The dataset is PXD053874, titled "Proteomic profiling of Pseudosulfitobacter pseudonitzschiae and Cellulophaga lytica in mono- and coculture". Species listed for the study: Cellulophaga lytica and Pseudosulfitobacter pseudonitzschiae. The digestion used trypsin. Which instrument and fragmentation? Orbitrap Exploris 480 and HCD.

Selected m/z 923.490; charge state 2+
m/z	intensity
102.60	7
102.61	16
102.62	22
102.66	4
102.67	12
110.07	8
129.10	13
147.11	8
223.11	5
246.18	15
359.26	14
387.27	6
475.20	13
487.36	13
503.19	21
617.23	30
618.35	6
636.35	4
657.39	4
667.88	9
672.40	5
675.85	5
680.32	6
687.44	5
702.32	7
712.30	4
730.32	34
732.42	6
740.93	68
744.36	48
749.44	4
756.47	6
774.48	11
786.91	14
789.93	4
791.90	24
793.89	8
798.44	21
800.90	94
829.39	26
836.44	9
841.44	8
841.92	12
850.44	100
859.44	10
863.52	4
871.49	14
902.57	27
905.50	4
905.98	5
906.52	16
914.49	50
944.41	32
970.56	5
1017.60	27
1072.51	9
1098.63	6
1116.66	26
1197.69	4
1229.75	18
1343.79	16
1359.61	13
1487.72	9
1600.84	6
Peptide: SYDHNLVDKSAEKIVK
Confidence: 0.99
Intensity explained: 81% | Bonds covered: 13 of 15 | Protein: Small ribosomal subunit protein uS10 (rpsJ, F0REZ1) | Position in protein: 11-26 | Protein's organism: Cellulophaga lytica | Neutral mass: 1844.965 Da | Residues the ladder does not order: S1-Y2, A11-E12
Fragment matches:
y1 147.11
y2 246.18
y3 359.26
y4 487.36
y6 687.44
y7 774.48
y8 902.57
y9 1017.60
y10 1116.66
y11 1229.75
y12 1343.79
y12^2 672.40
y13^2 740.93
y14^2 798.44
b4 503.19
b5 617.23
b6 730.32
b7 829.39
b8 944.41
b9 1072.51
b12 1359.61
b12^2 680.32
b13 1487.72
b13^2 744.36
b14^2 800.90
b15^2 850.44
y1-18 129.10
y7-18 756.47
y13-17^2 732.42
y14-17^2 789.93
b6-18 712.30
b14-18^2 791.90
b15-18^2 841.44
b15-17^2 841.92
a2 223.11
a4 475.20
a6 702.32
precursor-18^2 914.49
immonium H 110.07